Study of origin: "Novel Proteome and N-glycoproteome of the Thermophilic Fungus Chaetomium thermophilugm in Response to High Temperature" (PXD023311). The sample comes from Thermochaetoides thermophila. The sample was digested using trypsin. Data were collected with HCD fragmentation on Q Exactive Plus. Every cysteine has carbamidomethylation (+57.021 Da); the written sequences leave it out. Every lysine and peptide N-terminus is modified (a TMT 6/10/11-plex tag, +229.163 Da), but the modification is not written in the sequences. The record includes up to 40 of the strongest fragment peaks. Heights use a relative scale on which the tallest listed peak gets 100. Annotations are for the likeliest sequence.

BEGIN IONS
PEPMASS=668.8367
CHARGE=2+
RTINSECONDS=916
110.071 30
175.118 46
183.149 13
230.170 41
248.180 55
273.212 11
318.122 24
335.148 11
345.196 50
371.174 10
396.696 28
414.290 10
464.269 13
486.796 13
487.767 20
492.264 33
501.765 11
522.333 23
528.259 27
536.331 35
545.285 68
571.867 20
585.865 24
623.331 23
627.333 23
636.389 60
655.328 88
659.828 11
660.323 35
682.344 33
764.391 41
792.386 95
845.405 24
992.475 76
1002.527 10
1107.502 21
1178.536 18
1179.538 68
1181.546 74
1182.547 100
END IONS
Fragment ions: 175.118 y1 +R, 335.148 y2 +C, 545.285 y4 +PI, 682.344 y5 +H, 845.405 y6 +Y, 992.475 y7 +F, 345.196 b1 +D, 492.264 b2 +F, 655.328 b3 +Y, 792.386 b4 +H, 396.696 b4++, 1002.527 b6 +PI, 501.765 b6++, 318.122 y2-NH3, 528.259 y4-NH3, 464.269 a2, 627.333 a3, 764.391 a4, 659.828 precursor-H2O++, 660.323 precursor-NH3++, 371.174 int(PIC), 110.071 H immonium, 230.170 tag ion
ID: DFYHPICR
P(correct): 99%
Molecular formula: C58[13C]4H90N15[15N]O15S | Precursor mass error: -0.6 ppm | Share of listed intensity explained: 58% | Bond coverage: 6 of 7 | Protein match: Peptidase M1 leukotriene A4 hydrolase/aminopeptidase C-terminal domain-containing protein (CTHT_0062520, G0SE57) | Location: 591-598 | Taxon: Chaetomium thermophilum | Residues the ladder does not order: P5-I6